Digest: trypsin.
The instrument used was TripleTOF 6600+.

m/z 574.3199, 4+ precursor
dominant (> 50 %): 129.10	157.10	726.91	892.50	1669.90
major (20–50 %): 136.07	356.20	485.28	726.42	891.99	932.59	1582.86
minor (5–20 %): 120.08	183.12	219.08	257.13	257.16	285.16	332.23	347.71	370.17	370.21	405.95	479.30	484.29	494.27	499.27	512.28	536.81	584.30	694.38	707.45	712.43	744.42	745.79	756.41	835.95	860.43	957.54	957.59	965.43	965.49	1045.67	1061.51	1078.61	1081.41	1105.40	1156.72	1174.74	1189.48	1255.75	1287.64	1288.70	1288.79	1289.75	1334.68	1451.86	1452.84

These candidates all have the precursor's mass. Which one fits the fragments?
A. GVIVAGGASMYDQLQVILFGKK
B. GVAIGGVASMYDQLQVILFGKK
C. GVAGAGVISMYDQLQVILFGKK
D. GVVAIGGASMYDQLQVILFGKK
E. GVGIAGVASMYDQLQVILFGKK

The answer is GVAGAGVISMYDQLQVILFGKK, option C. The matched b and y ions number 8 for A, 8 for B, 12 for C, 8 for D and 9 for E.

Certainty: firm
Fragment matches: 1669.90 is y14, 129.10 is a2, 157.10 is b2, 726.42 is y12(2+), 932.59 is y8, 136.07 is Imm-Y, 356.20 is b5, 891.99 is y15(2+), 1582.86 is y13, 484.29 is a7, 219.08 is internal SM, 257.16 is a4, 285.16 is b4, 332.23 is y3, 479.30 is y4, 512.28 is b7, 694.38 is b9-H2O, 1156.72 is y10-NH3, 494.27 is b7-H2O, 1045.67 is y9, 370.21 is internal QLQ